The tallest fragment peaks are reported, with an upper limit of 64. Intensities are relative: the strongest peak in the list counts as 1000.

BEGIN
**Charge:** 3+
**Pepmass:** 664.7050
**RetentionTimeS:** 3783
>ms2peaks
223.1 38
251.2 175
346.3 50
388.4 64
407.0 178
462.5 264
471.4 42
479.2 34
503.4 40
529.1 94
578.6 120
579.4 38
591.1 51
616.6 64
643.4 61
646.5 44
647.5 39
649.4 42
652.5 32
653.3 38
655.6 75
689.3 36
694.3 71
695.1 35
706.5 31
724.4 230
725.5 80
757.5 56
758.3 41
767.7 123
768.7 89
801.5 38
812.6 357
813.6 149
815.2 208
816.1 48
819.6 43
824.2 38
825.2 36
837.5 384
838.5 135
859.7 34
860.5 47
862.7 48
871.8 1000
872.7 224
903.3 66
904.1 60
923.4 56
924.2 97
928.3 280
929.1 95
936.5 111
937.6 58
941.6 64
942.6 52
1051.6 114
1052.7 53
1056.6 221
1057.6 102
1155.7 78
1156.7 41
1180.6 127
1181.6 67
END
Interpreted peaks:
388.4	y3
503.4	y4
812.6	y7
407.0	y7++
941.6	y8
471.4	y8++
1056.6	y9
529.1	y9++
1155.7	y10
757.5	y14++
815.2	y15++
871.8	y16++
928.3	y17++
251.2	b2
479.2	b4
724.4	b7
837.5	b8
936.5	b9
1051.6	b10
1180.6	b11
346.3	b3-H2O
649.4	b6-H2O
223.1	a2
578.6	y10++ or b16+++
725.5	b7 M+1
813.6	y7 M+1
838.5	b8 M+1
937.6	b9 M+1
1052.7	b10 M+1
1057.6	y9 M+1
1156.7	y10 M+1
1181.6	b11 M+1
Leading candidate: HLIDSTGIVDEPVLDKLK
Probability correct: 99%
Chemical formula: C89H150N22O29; Monoisotopic mass: 1991.0939 Da; Error: -0.4 ppm; Intensity explained: 69%; Backbone bonds with an ion: 11 of 17; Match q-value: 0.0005; From protein: Uncharacterized protein (BatF92_15120, A0A0P0FN95); Location: 32-49; Taxon: Bacteroides thetaiotaomicron; Precursor neutral mass: 1991.093 Da; Residues the ladder does not order: S5-G7, P12-L14, K16-K18

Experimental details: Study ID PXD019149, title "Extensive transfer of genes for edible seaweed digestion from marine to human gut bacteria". Source organism: Bacteroides thetaiotaomicron. Bacteroides thetaiotaomicron strain 3731 was grown on seaweed-derived carrageenan or galactose as the sole carbon source, in triplicate. Soluble, secreted and membrane proteomes were enriched and analysed by LC-MS/MS to find proteins used in seaweed polysaccharide degradation. The sample: strain: 3731. Protein cleavage by trypsin. Acquired on LTQ Orbitrap Classic with CID. Expect fragment mass errors of up to 0.5 m/z.